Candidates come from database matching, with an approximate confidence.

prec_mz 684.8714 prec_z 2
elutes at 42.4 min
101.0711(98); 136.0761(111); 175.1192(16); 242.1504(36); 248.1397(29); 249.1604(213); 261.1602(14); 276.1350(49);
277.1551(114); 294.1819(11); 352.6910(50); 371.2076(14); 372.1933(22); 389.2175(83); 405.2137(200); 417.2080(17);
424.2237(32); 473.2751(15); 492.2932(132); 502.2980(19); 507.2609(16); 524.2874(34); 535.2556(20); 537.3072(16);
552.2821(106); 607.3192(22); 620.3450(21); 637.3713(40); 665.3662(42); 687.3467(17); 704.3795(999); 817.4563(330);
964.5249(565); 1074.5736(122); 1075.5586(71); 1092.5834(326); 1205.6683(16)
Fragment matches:
m/z 175.1192: y(1) +R
m/z 492.2932: y(4) +GFL
m/z 607.3192: y(5) +D
m/z 704.3795: y(6) +P
m/z 352.6910: y(6)^2
m/z 817.4563: y(7) +L
m/z 964.5249: y(8) +F
m/z 1092.5834: y(9) +Q
m/z 1205.6683: y(10) +L
m/z 277.1551: b(2) +YL
m/z 405.2137: b(3) +Q
m/z 552.2821: b(4) +F
m/z 665.3662: b(5) +L
m/z 687.3467: y(6)-NH3
m/z 1074.5736: y(9)-H2O
m/z 1075.5586: y(9)-NH3
m/z 535.2556: b(4)-NH3
m/z 249.1604: a(2)
m/z 524.2874: a(4)
m/z 637.3713: a(5)
m/z 242.1504: internal-LQ
m/z 248.1397: internal-QF-CO
m/z 261.1602: internal-FL
m/z 276.1350: internal-QF
m/z 389.2175: internal-LQF
m/z 101.0711: Q immonium
m/z 136.0761: Y immonium
First choice: YLQFLPDGFLR - 0.99
Formula: C67H97N15O16 | Error: +3.3 ppm | Bonds covered: 8 of 10 | Protein match: Agglutinin domain-containing protein (E5676_scaffold266G001170, A0A5A7TF97) | Observed mass: 1367.728 Da | Order not shown by the fragments: G8-L10

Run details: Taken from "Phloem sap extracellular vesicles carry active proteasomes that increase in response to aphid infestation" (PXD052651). Organism(s): Cucumis melo var. momordica. Phloem sap EVs purified, processed by automated SP3 on carboxylate magnetic beads, trypsin digested; nanoLC C18 60 min gradient on TripleTOF 6600plus, data-dependent acquisition. The sample: material: phloem sap extracellular vesicles. Peptides were produced with trypsin as the protease. Tandem mass spectra were obtained on TripleTOF 5600.